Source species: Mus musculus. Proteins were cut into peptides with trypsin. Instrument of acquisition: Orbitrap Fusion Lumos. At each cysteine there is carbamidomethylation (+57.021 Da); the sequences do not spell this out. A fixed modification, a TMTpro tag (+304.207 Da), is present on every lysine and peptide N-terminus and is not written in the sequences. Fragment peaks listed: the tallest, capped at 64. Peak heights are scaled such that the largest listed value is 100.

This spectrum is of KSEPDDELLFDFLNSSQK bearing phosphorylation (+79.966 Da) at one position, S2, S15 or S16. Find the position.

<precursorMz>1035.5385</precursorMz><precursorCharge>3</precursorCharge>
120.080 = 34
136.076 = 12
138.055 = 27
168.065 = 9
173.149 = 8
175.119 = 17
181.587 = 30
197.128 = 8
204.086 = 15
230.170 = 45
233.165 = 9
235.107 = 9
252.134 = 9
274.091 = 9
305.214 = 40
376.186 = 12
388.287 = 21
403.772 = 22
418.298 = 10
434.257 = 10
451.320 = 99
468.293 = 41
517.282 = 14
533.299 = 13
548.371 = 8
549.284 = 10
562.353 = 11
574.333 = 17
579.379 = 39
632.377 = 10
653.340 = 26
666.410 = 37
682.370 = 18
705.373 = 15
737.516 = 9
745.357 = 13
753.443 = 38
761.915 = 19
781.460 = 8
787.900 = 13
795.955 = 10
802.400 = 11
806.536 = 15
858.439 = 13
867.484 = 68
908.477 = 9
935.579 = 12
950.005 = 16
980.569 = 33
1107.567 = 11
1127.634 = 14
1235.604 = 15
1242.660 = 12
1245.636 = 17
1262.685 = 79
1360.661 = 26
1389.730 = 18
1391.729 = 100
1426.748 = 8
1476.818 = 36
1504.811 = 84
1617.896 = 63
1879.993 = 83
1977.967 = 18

The modification must be on S2, not on S15, to fit y4 at 753.443, y5 at 867.484 and y6 at 980.569. The assignment to S2 agrees with y3 at 666.410, y4 at 753.443 and y5 at 867.484, while the assignment to S16 does not. site: S2 | peptide: KS[Phospho]EPDDELLFDFLNSSQK.

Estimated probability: 99%
Ions assigned: {"immonium F": 120.080, "intact tag": 305.214, "int. LFD": 376.186, "b2-H3PO4^2+": 403.772, "y1": 451.320, "b3-H3PO4^2+": 468.293, "b3^2+": 517.282, "y2-NH3": 562.353, "b5-H3PO4^2+": 574.333, "y2": 579.379, "y3": 666.410, "b1": 737.516, "b7^2+": 745.357, "y4": 753.443, "b2-H3PO4": 806.536, "b9^2+": 858.439, "y5": 867.484, "b3-H3PO4": 935.579, "y6": 980.569, "y7": 1127.634, "y8": 1242.660, "b5": 1245.636, "b6-H3PO4": 1262.685, "b6": 1360.661, "y9": 1389.730, "b7-H3PO4": 1391.729, "b8-H3PO4": 1504.811, "b9-H3PO4": 1617.896, "b11-H3PO4": 1879.993, "b11": 1977.967}